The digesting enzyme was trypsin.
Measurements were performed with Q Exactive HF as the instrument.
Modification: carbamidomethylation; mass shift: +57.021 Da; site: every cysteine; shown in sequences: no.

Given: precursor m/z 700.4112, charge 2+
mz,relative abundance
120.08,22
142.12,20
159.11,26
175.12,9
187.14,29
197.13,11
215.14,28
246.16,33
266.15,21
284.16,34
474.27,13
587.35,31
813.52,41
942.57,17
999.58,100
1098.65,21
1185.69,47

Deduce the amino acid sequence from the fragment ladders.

The 2+ precursor at m/z 700.4112 corresponds to a neutral mass of 1398.808 Da.

Starting from water plus a proton (19.018), the y series reads from the C-terminus:
y1 175.12: +156.10 = R
y2 246.16: +71.04 = A
y4 474.27: +228.11 = maybe D + L/I, or E + V, or M + P; order not shown
y5 587.35: +113.08 = L/I
y7 813.52: +226.17 = tentatively L/I + L/I
y8 942.57: +129.05 = E
y9 999.58: +57.01 = G
y10 1098.65: +99.07 = V
y11 1185.69: +87.04 = S
The whole peptide (MH+) lies 214.13 above the last y ion, matching maybe L/I + T; order not shown

From these steps alone: [gap 214.13]SVGE[gap 226.17]L[gap 228.11]AR. Mass does not tell L from I, so L stands for either.

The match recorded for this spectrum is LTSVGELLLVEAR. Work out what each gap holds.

214.13 = LT (calculated 214.132)
226.17 = LL (calculated 226.168)
228.11 = VE (calculated 228.111)
The whole peptide comes to 1398.808 Da, against 1398.808 measured.

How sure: 99%
Labelled peaks: 175.12 is y1, 246.16 is y2, 474.27 is y4, 587.35 is y5, 813.52 is y7, 942.57 is y8, 999.58 is y9, 1098.65 is y10, 1185.69 is y11, 215.14 is b2, 197.13 is b2-H2O, 284.16 is b3-H2O, 187.14 is a2